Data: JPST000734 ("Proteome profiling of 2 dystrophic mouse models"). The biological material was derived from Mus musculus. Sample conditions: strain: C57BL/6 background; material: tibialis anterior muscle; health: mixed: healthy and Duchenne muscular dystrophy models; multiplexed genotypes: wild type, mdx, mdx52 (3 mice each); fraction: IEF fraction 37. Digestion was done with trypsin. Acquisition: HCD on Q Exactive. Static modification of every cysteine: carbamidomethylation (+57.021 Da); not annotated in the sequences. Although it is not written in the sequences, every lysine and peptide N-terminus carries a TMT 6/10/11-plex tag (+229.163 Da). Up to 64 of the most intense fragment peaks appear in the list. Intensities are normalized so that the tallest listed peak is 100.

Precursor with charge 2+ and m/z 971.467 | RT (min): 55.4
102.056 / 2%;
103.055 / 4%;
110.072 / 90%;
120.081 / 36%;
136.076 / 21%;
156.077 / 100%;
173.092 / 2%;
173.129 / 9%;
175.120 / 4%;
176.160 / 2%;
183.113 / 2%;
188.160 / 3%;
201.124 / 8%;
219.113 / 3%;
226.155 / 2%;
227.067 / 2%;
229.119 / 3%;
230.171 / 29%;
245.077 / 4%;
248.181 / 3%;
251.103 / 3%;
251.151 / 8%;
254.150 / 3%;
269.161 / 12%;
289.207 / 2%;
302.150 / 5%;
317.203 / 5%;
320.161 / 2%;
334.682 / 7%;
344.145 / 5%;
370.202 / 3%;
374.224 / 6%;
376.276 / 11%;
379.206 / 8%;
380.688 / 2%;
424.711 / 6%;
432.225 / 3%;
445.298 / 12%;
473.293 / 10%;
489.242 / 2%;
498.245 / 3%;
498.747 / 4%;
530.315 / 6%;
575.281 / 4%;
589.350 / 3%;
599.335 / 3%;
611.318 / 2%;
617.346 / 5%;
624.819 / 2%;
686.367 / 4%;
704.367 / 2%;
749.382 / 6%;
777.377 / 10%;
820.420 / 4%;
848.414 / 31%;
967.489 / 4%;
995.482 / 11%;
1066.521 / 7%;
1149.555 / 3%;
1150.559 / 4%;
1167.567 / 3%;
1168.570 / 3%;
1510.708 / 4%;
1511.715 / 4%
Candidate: SGVGSCAFATVEDYLH (prob. 99%)
Formula: C82[13C]4H129N20[15N]O28S
Calculated mass: 1940.9141 Da
Backbone bonds with an ion: 13 of 15
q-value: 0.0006
Organism: Mus musculus
Neutral mass: 1940.919 Da
Residues the ladder does not order: V11-D13
Annotation: imm. E = 102.06; imm. H = 110.07; imm. F = 120.08; imm. Y = 136.08; y1 = 156.08; int(AT) = 173.09; int(TV-CO) = 173.13; int(TV-H2O) = 183.11; int(TV) = 201.12; int(AF) = 219.11; int(ED-H2O) = 227.07; int(VE) = 229.12; intact tag = 230.17; int(ED) = 245.08; y2-H2O = 251.15; y2 = 269.16; a1 = 289.21; int(FAT-H2O) = 302.15; b1 = 317.20; int(FAT) = 320.16; int(VED) = 344.15; b2 = 374.22; y3 = 432.23; a3 = 445.30; b3 = 473.29; b4 = 530.32; a5 = 589.35; b5-H2O = 599.34; b5 = 617.35; a6 = 749.38; b6 = 777.38; a7 = 820.42; b7 = 848.41; a8 = 967.49; b8 = 995.48; b9 = 1066.52; b10-H2O = 1149.56; b10-H2O iso1 = 1150.56; b10 = 1167.57; b10 iso1 = 1168.57; b13 = 1510.71; b13 iso1 = 1511.72